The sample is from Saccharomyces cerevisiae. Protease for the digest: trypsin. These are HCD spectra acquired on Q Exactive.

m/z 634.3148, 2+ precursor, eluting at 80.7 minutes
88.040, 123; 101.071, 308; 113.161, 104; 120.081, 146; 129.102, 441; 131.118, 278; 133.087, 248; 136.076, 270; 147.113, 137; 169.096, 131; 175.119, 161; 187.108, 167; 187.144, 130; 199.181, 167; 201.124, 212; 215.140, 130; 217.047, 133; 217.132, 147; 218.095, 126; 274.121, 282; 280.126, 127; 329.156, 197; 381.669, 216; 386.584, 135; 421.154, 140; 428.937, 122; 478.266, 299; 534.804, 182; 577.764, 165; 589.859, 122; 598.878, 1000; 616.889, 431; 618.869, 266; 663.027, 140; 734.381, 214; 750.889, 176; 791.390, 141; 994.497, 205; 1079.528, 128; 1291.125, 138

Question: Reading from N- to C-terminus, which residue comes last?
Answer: K (lysine).

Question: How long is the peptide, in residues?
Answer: Peptide length = 11 residues.

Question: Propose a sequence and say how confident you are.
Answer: IC(cam)LM(ox)ANAPFSK
Est. probability: 99%
Other possibilities: -

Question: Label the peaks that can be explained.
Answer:
m/z 147.113: y1
m/z 478.266: y4
m/z 734.381: y7
m/z 994.497: y9
m/z 577.764: y10^2
m/z 274.121: b2
m/z 129.102: y1-H2O
m/z 120.081: imm. F

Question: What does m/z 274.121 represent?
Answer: m/z 274.121 is labelled b2, which refers to the first 2 residues (IC), charge 1+.

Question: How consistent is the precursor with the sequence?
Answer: Theoretical m/z 634.3123; mass error +3.9 ppm.

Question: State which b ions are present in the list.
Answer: b2.

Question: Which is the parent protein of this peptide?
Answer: 2-(3-amino-3-carboxypropyl)histidine synthase subunit 2 (DPH2, P32461), residues 166 to 176.